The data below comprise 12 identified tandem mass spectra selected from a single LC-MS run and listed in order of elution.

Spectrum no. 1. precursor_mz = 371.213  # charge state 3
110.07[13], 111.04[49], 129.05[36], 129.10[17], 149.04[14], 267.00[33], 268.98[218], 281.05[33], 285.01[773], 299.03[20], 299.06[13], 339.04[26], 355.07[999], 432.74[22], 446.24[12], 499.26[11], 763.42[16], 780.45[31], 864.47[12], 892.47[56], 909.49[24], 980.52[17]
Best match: KKRETHEAL
Confidence: high, 90%
Assigned peaks: 892.47 b7-NH3+; 780.45 b6+; 909.49 b7+; 129.10 b2++; 980.52 b8+; 763.42 b6-NH3+; 110.07 immonium H; 446.24 b7-H2O++

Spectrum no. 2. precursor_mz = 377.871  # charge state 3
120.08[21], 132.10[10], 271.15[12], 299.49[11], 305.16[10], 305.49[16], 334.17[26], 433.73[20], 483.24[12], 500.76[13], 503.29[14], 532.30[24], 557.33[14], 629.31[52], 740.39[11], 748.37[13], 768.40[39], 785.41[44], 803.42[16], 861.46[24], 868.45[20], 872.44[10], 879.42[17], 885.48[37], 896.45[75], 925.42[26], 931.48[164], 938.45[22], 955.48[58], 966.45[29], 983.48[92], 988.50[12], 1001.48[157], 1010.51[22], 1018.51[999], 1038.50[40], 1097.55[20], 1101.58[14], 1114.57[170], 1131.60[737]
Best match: NRSRDRQSL
Confidence: high, 90%
Assigned peaks: 1131.60 parent+; 983.48 b8-NH3+; 896.45 b7-NH3+; 629.31 b5+; 785.41 b6+; 861.46 y7+; 503.29 y4+; 271.15 b2+; 132.10 y1+

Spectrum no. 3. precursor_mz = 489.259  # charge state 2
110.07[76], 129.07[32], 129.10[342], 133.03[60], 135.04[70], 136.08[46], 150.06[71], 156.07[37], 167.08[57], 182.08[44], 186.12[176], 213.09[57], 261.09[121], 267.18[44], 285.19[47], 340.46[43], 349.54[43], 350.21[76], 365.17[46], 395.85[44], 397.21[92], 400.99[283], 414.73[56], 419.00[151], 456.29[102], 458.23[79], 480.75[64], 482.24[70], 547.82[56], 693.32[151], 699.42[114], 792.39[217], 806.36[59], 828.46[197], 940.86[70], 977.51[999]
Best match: GKVKGTQEM
Confidence: very high, 98%
Assigned peaks: 977.51 parent+; 792.39 y7+; 828.46 b8+; 186.12 b2+; 693.32 y6+; 261.09 y2-H2O+; 699.42 b7+; 350.21 b7++; 150.06 y1+; 480.75 parent-NH3++; 414.73 b8++; 285.19 b3+; 267.18 b3-H2O+

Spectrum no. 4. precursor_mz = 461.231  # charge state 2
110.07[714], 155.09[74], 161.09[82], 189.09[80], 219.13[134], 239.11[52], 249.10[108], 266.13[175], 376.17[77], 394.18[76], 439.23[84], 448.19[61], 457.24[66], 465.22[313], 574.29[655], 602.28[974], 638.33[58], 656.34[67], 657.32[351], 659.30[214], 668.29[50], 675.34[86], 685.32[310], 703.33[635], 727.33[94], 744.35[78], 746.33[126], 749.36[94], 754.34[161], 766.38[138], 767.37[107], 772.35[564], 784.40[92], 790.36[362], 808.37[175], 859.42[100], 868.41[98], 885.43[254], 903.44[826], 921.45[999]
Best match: HQQAHTSL
Confidence: very high, 99%
Assigned peaks: 921.45 parent+; 602.28 b5+; 110.07 immonium H; 574.29 a5+; 703.33 b6+; 772.35 b7-H2O+; 790.36 b7+; 465.22 b4+; 685.32 b6-H2O+; 266.13 b2+; 766.38 y7-H2O+; 219.13 y2+; 249.10 b2-NH3+; 767.37 y7-NH3+; 784.40 y7+; 675.34 a6+; 439.23 y4-H2O+; 161.09 int. TS-CO; 189.09 int. TS; 376.17 b3-H2O+; 394.18 b3+; 656.34 y6+; 457.24 y4+; 448.19 b4-NH3+; 638.33 y6-H2O+; 239.11 int. HT

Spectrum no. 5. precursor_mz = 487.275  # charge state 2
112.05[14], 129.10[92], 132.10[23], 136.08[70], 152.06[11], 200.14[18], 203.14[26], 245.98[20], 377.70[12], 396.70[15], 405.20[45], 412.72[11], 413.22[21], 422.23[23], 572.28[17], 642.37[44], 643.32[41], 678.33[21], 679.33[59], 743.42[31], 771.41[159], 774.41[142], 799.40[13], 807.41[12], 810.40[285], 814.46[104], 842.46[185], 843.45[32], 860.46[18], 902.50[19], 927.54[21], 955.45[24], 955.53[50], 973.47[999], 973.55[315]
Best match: AKSRAQEAL
Confidence: very high, 99%
Assigned peaks: 973.55 parent+; 771.41 b7+; 774.41 y7+; 642.37 b6+; 743.42 a7+; 203.14 y2+; 132.10 y1+; 413.22 b8-NH3++; 902.50 y8+; 200.14 b2+; 377.70 b7-NH3++; 412.72 b8-H2O++

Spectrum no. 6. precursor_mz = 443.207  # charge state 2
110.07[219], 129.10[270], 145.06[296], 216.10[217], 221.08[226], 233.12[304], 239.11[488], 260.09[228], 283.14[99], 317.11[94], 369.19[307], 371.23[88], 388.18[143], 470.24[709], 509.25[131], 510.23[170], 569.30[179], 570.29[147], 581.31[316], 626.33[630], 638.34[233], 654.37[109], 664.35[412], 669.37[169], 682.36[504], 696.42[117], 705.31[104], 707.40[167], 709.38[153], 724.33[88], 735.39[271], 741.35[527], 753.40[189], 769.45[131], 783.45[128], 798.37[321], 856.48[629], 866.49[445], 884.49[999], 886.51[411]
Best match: SGDGVTHNV
Confidence: very high, 99%
Assigned peaks: 470.24 y4+; 626.33 y6+; 741.35 y7+; 798.37 y8+; 369.19 y3+; 145.06 b2+; 260.09 b3+; 110.07 immonium H; 569.30 y5+; 317.11 b4+; 724.33 y7-NH3+

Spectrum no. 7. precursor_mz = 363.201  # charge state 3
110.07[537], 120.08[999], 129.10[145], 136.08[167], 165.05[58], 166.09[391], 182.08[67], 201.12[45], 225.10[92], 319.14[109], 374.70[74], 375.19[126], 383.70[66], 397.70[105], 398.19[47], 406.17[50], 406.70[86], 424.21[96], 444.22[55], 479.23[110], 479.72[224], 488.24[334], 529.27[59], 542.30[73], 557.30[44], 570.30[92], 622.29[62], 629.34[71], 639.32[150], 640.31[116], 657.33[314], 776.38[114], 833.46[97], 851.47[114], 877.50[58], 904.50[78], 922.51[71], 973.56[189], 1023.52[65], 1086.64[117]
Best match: KKHQVETAF
Confidence: high, 90%
Assigned peaks: 120.08 immonium F; 110.07 immonium H; 166.09 y1+; 129.10 b2++; 851.47 b7+; 833.46 b7-H2O+; 904.50 b8-H2O+; 922.51 b8+

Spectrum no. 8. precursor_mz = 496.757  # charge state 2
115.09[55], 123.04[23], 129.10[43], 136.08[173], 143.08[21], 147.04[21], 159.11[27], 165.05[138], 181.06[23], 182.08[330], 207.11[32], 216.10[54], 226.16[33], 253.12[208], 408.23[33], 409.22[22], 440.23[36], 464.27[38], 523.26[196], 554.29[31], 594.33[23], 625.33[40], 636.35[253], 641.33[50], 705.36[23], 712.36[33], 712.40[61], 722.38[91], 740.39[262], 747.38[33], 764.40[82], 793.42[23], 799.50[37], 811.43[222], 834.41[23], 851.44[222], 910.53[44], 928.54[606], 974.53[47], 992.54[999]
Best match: PKAEQSVAY
Confidence: very high, 99%
Assigned peaks: 182.08 y1+; 740.39 b7+; 811.43 b8+; 253.12 y2+; 136.08 immonium Y; 722.38 b7-H2O+; 712.40 a7+; 641.33 b6+; 226.16 b2+; 554.29 b5+; 793.42 b8-H2O+
Likely interfering peptide: AASQINRAY/2 at m/z 497.26, with 143.08 b2+; 409.22 y3+; 523.26 y4+; 636.35 y5+; 764.40 y6+; 851.44 y7+

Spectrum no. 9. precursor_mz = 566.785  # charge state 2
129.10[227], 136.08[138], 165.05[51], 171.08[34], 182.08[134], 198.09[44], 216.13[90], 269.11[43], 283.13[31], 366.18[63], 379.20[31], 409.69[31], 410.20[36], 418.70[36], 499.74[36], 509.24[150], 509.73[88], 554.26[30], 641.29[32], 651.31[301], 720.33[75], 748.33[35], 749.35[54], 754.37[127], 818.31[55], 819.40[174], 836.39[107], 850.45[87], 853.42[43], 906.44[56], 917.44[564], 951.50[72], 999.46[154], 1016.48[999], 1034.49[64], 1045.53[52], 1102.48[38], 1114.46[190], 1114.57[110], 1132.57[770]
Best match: SKYLRSDTY
Confidence: very high, 99%
Assigned peaks: 1132.57 parent+; 917.44 y7+; 136.08 immonium Y; 182.08 y1+; 754.37 y6+; 216.13 b2+; 850.45 b7+; 951.50 b8+; 1045.53 y8+; 641.29 y5+; 283.13 y2+; 379.20 b3+

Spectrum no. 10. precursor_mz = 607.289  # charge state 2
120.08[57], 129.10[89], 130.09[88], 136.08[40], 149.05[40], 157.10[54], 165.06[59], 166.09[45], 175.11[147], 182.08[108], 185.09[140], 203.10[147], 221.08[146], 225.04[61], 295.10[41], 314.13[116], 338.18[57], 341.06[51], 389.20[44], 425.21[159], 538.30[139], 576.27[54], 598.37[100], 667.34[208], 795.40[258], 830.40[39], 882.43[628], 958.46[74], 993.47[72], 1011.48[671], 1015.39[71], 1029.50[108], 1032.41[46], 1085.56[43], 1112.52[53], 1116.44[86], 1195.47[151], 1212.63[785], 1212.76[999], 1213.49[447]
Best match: TTESQELSRY
Confidence: very high, 99%
Assigned peaks: 1011.48 y8+; 882.43 y7+; 795.40 y6+; 667.34 y5+; 425.21 y3+; 175.11 a2+; 203.10 b2+; 185.09 b2-H2O+; 538.30 y4+; 314.13 b3-H2O+; 182.08 y1+; 993.47 y8-H2O+; 338.18 y2+; 1112.52 y9+; 389.20 y6-H2O++; 136.08 immonium Y

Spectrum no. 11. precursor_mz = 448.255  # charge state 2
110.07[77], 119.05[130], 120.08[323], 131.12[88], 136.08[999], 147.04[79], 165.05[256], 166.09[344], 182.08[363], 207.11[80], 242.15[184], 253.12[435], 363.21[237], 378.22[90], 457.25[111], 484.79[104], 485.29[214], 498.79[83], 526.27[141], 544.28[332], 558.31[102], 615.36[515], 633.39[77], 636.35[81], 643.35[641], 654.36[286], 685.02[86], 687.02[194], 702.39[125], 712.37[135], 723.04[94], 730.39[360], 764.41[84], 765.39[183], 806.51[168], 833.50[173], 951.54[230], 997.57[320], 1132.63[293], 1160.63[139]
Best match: LQVNHTAL
Confidence: high, 90%
Assigned peaks: 654.36 y6+; 242.15 b2+; 765.39 y7-NH3+; 764.41 b7+; 636.35 y6-H2O+; 110.07 immonium H

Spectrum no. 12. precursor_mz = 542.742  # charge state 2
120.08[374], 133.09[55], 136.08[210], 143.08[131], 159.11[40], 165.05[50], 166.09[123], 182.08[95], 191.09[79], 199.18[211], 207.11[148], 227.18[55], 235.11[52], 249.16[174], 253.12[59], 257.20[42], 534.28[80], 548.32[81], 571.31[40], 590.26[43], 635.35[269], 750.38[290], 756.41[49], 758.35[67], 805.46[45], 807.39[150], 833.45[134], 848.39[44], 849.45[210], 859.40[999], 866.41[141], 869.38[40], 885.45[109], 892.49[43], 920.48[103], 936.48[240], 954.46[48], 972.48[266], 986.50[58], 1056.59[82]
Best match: SMYLHTEGF
Confidence: high, 85%
Close rivals: another sequence or form (very low, 15%)
Assigned peaks: 120.08 immonium F; 136.08 immonium Y; 866.41 y7+; 166.09 y1+; 191.09 a2+; 848.39 y7-H2O+; 590.26 y5+
Likely interfering peptide: FSVDSPRIY/2 at m/z 542.28, with 182.08 y1+; 235.11 b2+; 548.32 y4+; 635.35 y5+; 750.38 y6+; 849.45 y7+; 936.48 y8+

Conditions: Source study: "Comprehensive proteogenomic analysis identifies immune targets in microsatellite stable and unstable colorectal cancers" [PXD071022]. The specimen is from Homo sapiens. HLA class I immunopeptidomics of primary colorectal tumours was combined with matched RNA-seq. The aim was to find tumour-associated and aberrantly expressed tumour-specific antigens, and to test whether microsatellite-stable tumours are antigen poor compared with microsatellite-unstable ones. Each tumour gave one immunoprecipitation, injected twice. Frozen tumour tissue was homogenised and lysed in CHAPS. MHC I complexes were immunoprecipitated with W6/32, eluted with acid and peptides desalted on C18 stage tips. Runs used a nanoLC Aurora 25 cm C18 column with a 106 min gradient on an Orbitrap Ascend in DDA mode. The sample: material: primary tumor tissue (colon); clinical group: colorectal adenocarcinoma; extract: HLA class I peptides (W6/32 immunoprecipitation). These are peptides measured without any protease digest. Mass spectrometer used: Orbitrap Ascend.